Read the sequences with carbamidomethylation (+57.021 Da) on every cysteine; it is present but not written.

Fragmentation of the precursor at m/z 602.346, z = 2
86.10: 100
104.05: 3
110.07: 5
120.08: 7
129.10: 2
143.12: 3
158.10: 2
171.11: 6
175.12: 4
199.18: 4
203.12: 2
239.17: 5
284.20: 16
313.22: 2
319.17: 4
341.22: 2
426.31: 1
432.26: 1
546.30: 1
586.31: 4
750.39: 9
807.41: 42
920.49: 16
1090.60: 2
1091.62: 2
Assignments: y1 at 175.12; y3 at 319.17; y4 at 432.26; y5 at 546.30; y7 at 750.39; y8 at 807.41; y9 at 920.49; y11 at 1090.60; b2 at 171.11; b3 at 284.20; a2 at 143.12; int(GIIG) at 341.22; immonium L/I at 86.10; immonium F at 120.08
Top candidate: LGIIGFGNIGSR (very strong)
Modifications: none
Elemental formula: C54H90N16O15
Intensity explained: 86%
Backbone bonds with an ion: 9 of 11
Measured neutral mass: 1202.677 Da
Order not fixed by the main ion series: F6-G7, G10-S11

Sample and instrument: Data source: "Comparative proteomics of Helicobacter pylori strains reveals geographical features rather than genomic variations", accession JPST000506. The proteins had been digested by trypsin.